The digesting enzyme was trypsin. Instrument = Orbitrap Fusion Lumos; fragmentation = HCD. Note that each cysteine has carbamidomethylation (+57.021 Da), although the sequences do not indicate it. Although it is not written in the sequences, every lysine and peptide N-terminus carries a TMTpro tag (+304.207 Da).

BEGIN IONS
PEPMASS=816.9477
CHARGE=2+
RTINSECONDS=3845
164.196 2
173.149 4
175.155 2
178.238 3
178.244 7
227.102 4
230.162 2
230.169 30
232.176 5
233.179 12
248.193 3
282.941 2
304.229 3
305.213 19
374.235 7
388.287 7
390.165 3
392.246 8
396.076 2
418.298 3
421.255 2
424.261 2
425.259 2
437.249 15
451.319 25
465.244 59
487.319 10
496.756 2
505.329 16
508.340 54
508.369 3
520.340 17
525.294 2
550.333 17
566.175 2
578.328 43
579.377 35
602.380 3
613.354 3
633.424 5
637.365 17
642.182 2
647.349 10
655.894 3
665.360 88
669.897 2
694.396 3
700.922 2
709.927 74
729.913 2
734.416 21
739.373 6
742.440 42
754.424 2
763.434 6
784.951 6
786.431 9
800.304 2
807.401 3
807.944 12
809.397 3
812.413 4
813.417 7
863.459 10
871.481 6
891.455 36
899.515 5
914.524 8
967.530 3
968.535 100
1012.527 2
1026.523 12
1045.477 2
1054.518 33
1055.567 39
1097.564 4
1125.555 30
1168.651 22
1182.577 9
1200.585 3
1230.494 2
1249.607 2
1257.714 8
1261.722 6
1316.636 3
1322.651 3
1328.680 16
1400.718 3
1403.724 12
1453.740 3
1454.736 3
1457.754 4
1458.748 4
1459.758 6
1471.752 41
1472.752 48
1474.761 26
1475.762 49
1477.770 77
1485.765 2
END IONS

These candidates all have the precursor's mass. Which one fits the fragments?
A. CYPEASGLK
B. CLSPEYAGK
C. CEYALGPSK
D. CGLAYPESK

The answer is CLSPEYAGK, option B.

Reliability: almost certain
Peak identities:
internal-PE 227.102
cleaved tag 305.213
internal-PEY 390.165
a1+ 437.249
y1+ 451.319
b1+ 465.244
y2+ 508.340
a2+ 550.333
b2+ 578.328
y3+ 579.377
a3+ 637.365
b3-H2O+ 647.349
b3+ 665.360
y4+ 742.440
parent-H2O++ 807.944
a5+ 863.459
y5+ 871.481
b5+ 891.455
y6+ 968.535
a6+ 1026.523
b6+ 1054.518
y7+ 1055.567
a7+ 1097.564
b7+ 1125.555
y8+ 1168.651
b8+ 1182.577